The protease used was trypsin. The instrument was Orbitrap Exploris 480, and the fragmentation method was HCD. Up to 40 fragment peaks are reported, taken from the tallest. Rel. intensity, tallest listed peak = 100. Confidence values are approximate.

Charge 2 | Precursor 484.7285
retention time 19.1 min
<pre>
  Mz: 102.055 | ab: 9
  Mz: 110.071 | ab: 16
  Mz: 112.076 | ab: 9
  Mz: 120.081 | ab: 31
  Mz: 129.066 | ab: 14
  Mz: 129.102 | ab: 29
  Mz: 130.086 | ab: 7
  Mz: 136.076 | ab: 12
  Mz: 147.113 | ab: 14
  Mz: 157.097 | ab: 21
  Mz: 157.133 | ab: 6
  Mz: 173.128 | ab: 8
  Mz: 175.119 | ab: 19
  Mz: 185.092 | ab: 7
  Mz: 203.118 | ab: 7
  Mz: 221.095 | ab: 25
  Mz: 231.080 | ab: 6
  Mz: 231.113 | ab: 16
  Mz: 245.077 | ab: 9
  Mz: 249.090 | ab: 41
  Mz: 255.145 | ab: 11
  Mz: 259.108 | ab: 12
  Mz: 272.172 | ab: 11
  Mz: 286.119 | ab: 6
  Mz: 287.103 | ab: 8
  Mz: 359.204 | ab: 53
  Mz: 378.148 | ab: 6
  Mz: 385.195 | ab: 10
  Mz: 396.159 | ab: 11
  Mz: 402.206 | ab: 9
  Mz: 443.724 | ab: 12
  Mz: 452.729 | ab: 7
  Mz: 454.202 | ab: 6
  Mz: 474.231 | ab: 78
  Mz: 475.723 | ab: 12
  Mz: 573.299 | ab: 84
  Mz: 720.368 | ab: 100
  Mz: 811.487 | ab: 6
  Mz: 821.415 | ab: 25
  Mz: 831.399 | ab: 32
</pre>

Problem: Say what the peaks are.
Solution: 175.119 is y1 +R, 272.172 is y2 +P, 359.204 is y3 +S, 474.231 is y4 +D, 573.299 is y5 +V, 720.368 is y6 +F, 821.415 is y7 +T, 249.090 is b2 +M(ox)T, 396.159 is b3 +F, 255.145 is y2-NH3, 402.206 is y7-H2O 2+, 185.092 is b2-CH4SO, 231.080 is b2-H2O, 378.148 is b3-H2O, 221.095 is a2, 452.729 is precursor-CH4SO 2+, 475.723 is precursor-H2O 2+, 120.081 is imm F

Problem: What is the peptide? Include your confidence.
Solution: M(ox)TFVDSPR (99%)

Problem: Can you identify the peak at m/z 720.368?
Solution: m/z 720.368 = y6; the last 6 residues (FVDSPR), charge 1+.

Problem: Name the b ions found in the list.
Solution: b2 and b3.